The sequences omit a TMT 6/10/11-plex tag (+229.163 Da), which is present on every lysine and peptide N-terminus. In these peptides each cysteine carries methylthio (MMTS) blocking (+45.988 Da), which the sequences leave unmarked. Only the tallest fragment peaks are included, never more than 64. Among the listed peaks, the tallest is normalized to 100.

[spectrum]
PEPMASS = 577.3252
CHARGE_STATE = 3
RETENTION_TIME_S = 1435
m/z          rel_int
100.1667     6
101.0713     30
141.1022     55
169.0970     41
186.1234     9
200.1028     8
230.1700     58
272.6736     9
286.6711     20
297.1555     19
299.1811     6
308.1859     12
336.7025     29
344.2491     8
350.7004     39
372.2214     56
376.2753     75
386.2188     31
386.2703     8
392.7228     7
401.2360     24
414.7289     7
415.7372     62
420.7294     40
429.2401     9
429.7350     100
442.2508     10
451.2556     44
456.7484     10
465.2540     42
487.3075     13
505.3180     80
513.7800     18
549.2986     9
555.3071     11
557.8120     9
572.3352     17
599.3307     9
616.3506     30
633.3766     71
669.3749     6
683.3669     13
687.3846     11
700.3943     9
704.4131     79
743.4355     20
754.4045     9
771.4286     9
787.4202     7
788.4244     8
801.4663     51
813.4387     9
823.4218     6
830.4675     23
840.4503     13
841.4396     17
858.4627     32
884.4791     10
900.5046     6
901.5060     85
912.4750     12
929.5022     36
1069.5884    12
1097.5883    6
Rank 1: RGEQASAPAQEK, almost certain
Molecular formula: C67[13C]8H126N20[15N]2O24
Mass error: +0.8 ppm
Bond coverage: 10 of 11
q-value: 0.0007
Annotated peaks:
| m/z | ion |
|---|---|
| 376.2753 | y1 |
| 505.3180 | y2 |
| 633.3766 | y3 |
| 704.4131 | y4 |
| 801.4663 | y5 |
| 401.2360 | y5++ |
| 386.2703 | b1 |
| 572.3352 | b3 |
| 286.6711 | b3++ |
| 700.3943 | b4 |
| 350.7004 | b4++ |
| 771.4286 | b5 |
| 386.2188 | b5++ |
| 858.4627 | b6 |
| 429.7350 | b6++ |
| 929.5022 | b7 |
| 465.2540 | b7++ |
| 513.7800 | b8++ |
| 1097.5883 | b9 |
| 549.2986 | b9++ |
| 487.3075 | y2-H2O |
| 616.3506 | y3-NH3 |
| 308.1859 | y3-H2O++ |
| 687.3846 | y4-NH3 |
| 392.7228 | y5-NH3++ |
| 555.3071 | b3-NH3 |
| 683.3669 | b4-NH3 |
| 754.4045 | b5-NH3 |
| 840.4503 | b6-H2O |
| 841.4396 | b6-NH3 |
| 420.7294 | b6-H2O++ |
| 912.4750 | b7-NH3 |
| 743.4355 | a5 |
| 830.4675 | a6 |
| 901.5060 | a7 |
| 1069.5884 | a9 |
| 141.1022 | internal AP-CO |
| 169.0970 | internal AP |
| 200.1028 | internal QA |
| 297.1555 | internal PAQ |
| 101.0713 | imm(Q) |
| 230.1700 | whole tag |

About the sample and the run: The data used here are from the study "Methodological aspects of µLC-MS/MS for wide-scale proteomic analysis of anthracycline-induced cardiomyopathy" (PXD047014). The sample comes from Oryctolagus cuniculus. Experimental condition: strain: New Zealand White; material: left ventricular myocardium; tmt channels: daunorubicin-treated and saline control, 3 animals each. Proteins were subjected to digestion with trypsin. Acquisition: HCD on Q Exactive.